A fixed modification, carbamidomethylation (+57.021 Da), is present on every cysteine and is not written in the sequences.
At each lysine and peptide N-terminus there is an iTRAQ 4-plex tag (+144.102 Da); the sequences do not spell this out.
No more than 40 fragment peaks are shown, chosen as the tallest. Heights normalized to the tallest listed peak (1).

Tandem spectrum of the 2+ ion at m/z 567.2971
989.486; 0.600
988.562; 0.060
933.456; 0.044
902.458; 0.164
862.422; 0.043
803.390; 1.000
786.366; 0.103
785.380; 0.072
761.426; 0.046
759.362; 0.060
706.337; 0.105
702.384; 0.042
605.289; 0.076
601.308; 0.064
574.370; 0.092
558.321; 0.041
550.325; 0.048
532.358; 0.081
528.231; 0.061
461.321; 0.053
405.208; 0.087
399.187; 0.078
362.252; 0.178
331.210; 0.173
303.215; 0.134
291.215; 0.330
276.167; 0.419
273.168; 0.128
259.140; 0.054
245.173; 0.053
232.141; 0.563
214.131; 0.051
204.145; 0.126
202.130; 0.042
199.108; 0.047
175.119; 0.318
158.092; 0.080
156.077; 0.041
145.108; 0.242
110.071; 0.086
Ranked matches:
- SVPTAEETR, 0.99
Matched intensity: 64% | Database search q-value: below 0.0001 | Source protein: Alpha-2-antiplasmin (Serpinf2, Q61247) | Organism: Mus musculus | Observed mass: 1132.580 Da
Explained peaks: 803.390 -> y7, 232.141 -> b1, 276.167 -> y2, 175.119 -> y1, 145.108 -> tag ion, 331.210 -> b2, 902.458 -> y8, 303.215 -> a2, 204.145 -> a1, 706.337 -> y6, 786.366 -> y7-NH3, 405.208 -> y3, 158.092 -> y1-NH3, 399.187 -> int. PTAE, 605.289 -> y5, 785.380 -> y7-H2O, 528.231 -> int. PTAEE, 259.140 -> y2-NH3, 199.108 -> int. PT

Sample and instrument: Material from Mus musculus was analysed. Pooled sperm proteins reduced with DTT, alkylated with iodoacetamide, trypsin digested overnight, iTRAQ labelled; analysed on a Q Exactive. Sample conditions: material: sperm; itraq mix: Cmtm4 knockout and wild type. The peptides come from proteins digested with trypsin. Instrument for these spectra: Q Exactive.